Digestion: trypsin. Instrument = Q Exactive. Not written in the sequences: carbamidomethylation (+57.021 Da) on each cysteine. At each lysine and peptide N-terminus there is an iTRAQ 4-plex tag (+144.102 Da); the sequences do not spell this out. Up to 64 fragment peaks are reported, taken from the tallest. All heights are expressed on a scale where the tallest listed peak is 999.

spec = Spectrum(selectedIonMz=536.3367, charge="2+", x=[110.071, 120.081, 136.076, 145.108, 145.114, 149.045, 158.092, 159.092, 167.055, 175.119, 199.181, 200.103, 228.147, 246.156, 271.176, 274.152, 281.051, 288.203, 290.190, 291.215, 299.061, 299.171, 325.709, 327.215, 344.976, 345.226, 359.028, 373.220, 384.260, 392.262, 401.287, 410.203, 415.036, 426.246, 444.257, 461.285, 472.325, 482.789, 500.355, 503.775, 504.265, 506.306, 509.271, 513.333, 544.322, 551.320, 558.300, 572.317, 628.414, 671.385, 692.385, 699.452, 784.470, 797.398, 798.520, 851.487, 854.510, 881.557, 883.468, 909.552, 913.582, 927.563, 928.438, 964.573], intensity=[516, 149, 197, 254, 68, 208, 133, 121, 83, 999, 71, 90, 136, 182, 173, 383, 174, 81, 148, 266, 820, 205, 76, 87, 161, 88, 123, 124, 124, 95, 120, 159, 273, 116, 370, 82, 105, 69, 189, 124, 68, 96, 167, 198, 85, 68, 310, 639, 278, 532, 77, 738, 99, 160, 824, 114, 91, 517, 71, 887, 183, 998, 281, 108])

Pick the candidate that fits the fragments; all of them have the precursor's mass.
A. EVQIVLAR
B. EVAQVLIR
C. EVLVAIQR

B: EVAQVLIR. Matched b and y fragment ions: 6 for A, 13 for B and 5 for C.

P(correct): 99%
Assigned peaks:
y1	175.119
y7	798.520
y6	699.452
b4	572.317
b5	671.385
b1	274.152
b3	444.257
y5	628.414
intact tag	145.108
internal VAQ	299.171
y4	500.355
a1	246.156
y2-NH3	271.176
y1-NH3	158.092
b2	373.220
y3-NH3	384.260
y3	401.287
b3-H2O	426.246
b6	784.470
a2	345.226
a4	544.322
y2	288.203